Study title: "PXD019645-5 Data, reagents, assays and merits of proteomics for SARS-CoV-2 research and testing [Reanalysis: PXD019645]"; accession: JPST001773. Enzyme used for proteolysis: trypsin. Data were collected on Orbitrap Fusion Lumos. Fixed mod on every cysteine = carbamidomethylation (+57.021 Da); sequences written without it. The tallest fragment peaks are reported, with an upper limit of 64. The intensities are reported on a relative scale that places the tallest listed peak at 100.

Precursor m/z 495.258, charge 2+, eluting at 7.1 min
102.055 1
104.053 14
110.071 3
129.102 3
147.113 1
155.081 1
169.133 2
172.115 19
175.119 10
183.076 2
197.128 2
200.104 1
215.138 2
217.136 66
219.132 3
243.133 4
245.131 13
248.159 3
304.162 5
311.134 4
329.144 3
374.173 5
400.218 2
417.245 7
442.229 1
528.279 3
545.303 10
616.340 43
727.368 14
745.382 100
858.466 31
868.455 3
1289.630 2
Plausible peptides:
  MLEAQLER	very high
PTMs: none | Elemental formula: C41H72N12O14S | Calculated mass: 988.5012 Da | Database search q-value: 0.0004 | Order not fixed by the main ion series: none
Identified fragments:
102.055 1 imm(E)
104.053 14 imm(M)
110.071 3 none
129.102 3 none
147.113 1 none
155.081 1 none
169.133 2 none
172.115 19 none
175.119 10 y1
183.076 2 none
197.128 2 none
200.104 1 int(AQ)
215.138 2 int(LE-CO)
217.136 66 a2
219.132 3 none
243.133 4 int(LE)
245.131 13 b2
248.159 3 none
304.162 5 y2
311.134 4 int(EAQ-H2O)
329.144 3 int(EAQ)
374.173 5 b3
400.218 2 y3-NH3
417.245 7 y3
442.229 1 int(LEAQ)
528.279 3 y4-NH3
545.303 10 y4
616.340 43 y5
727.368 14 y6-H2O
745.382 100 y6
858.466 31 y7
868.455 3 none
1289.630 2 none